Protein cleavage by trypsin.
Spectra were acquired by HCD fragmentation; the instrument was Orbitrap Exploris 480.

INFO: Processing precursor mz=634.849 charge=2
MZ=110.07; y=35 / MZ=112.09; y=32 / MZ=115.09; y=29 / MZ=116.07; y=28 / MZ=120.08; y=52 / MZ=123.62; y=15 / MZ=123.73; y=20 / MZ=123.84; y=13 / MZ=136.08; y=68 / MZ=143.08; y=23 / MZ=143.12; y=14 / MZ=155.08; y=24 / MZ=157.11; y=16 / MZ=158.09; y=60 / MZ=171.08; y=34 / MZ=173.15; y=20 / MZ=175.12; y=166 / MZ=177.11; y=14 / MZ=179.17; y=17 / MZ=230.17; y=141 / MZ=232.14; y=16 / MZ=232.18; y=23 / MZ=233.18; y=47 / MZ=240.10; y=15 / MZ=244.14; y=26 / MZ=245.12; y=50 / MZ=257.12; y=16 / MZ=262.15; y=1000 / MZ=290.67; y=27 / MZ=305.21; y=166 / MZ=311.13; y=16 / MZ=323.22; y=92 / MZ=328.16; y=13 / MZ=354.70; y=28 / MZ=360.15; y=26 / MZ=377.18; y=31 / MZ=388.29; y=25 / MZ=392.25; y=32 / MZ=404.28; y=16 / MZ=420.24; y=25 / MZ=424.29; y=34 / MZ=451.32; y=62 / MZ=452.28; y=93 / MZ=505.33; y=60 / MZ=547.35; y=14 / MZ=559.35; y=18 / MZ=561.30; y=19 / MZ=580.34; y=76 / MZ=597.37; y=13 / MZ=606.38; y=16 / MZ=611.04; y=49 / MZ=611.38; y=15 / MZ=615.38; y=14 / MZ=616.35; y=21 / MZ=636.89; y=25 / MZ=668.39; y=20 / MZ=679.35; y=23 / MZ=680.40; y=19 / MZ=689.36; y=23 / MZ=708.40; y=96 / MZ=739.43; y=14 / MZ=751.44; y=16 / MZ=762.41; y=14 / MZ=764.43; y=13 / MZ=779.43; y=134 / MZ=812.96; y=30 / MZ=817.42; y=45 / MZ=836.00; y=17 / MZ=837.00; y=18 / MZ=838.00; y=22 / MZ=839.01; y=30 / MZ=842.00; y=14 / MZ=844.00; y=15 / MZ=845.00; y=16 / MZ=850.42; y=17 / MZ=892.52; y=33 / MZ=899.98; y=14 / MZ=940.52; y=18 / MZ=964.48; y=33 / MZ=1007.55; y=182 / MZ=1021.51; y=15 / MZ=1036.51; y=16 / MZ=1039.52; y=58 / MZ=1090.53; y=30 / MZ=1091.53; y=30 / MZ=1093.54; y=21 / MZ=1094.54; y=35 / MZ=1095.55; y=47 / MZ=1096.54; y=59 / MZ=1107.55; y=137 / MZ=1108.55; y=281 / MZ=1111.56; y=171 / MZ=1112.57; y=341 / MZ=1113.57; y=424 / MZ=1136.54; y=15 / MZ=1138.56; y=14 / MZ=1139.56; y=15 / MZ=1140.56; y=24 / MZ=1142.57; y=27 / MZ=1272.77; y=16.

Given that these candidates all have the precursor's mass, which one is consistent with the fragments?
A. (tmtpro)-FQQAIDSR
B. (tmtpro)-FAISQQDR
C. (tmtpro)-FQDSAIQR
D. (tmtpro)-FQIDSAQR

(A)
Totals of matched b and y ions: 12 for A, 3 for B, 5 for C and 5 for D.

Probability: 0.99
Peak annotations: 262.15 -> y2, 1007.55 -> b6, 305.21 -> tag ion, 175.12 -> y1, 779.43 -> b4, 708.40 -> b3, 452.28 -> b1, 580.34 -> b2, 158.09 -> y1-NH3, 120.08 -> immonium F, 245.12 -> y2-NH3, 817.42 -> y7, 424.29 -> a1, 892.52 -> b5, 112.09 -> immonium R-NH3, 377.18 -> y3, 360.15 -> y3-NH3, 244.14 -> y2-H2O, 689.36 -> y6, 561.30 -> y5, 680.40 -> a3, 751.44 -> a4, 157.11 -> y1-H2O, 762.41 -> b4-NH3, 328.16 -> QQA internal